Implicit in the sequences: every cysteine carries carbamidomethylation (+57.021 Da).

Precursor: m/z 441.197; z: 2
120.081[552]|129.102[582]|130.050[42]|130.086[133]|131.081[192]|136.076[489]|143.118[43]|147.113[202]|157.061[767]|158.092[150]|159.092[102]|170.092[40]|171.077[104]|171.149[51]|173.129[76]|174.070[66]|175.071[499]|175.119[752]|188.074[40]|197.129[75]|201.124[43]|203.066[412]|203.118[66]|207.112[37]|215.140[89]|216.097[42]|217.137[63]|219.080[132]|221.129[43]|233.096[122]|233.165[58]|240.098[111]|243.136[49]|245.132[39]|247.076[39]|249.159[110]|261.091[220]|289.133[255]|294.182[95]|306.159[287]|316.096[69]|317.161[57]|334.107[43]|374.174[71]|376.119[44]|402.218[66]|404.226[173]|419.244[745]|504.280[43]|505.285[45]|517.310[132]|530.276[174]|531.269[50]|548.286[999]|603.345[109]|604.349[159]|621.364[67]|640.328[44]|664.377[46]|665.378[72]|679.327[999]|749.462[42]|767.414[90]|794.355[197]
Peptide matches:
- SDMEIMR | 0.99
Molecular formula: C34H60N10O13S2
Monoisotopic mass: 880.3783 Da
Labelled peaks: [(679.327, "y5"), (548.286, "y4"), (175.119, "y1"), (419.244, "y3"), (175.071, "a2"), (203.066, "b2"), (306.159, "y2"), (289.133, "y2-NH3"), (261.091, "internal ME"), (794.355, "y6"), (530.276, "y4-H2O"), (158.092, "y1-NH3"), (219.080, "internal DM-CO"), (233.096, "internal ME-CO"), (215.140, "internal EI-CO"), (374.174, "internal MEI"), (316.096, "b3-H2O"), (402.218, "y3-NH3"), (217.137, "internal IM-CO"), (243.136, "internal EI"), (376.119, "internal DME"), (334.107, "b3"), (245.132, "internal IM"), (247.076, "internal DM")]

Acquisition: Protein digestion was performed with trypsin. Fragment spectra were generated by HCD and measured on Q Exactive HF.